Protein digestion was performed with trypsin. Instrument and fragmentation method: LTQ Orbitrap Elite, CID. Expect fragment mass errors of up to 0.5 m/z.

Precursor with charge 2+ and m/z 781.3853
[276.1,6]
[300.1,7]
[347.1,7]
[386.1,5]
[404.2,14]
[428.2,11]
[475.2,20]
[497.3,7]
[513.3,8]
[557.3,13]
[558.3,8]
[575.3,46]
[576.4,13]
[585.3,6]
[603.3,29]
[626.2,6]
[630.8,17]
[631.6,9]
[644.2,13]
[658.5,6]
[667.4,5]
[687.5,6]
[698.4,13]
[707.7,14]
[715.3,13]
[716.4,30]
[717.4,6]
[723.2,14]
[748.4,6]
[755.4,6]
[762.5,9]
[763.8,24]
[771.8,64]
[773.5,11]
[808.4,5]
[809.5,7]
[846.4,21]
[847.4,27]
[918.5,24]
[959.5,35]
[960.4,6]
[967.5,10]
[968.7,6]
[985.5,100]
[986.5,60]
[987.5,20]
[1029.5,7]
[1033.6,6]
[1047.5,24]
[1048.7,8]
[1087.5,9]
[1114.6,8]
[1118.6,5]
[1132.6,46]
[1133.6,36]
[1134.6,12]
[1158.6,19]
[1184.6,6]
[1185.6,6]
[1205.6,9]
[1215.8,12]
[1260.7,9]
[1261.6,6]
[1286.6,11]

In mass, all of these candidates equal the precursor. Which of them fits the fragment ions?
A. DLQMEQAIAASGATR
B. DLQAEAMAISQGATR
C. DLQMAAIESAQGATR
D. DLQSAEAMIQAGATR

DLQSAEAMIQAGATR (D). b and y ions that find a matching peak: 9 for A, 12 for B, 10 for C and 20 for D.

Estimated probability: 99%
Marked peaks:
mz,ion
959.5,b(9)
716.4,y(7)
603.3,y(6)
847.4,y(8)
918.5,y(9)
1047.5,y(10)
846.4,b(8)
475.2,y(5)
1158.6,b(11)
404.2,y(4)
715.3,b(7)
644.2,b(6)
698.4,y(7)-H2O
1286.6,b(13)
1087.5,b(10)
1205.6,y(12)
1029.5,y(10)-H2O
347.1,y(3)
497.3,b(5)-H2O
585.3,y(6)-H2O
717.4,y(7) iso1
626.2,b(6)-H2O
960.4,b(9) iso1
276.1,y(2)
1118.6,y(11)
667.4,y(13)++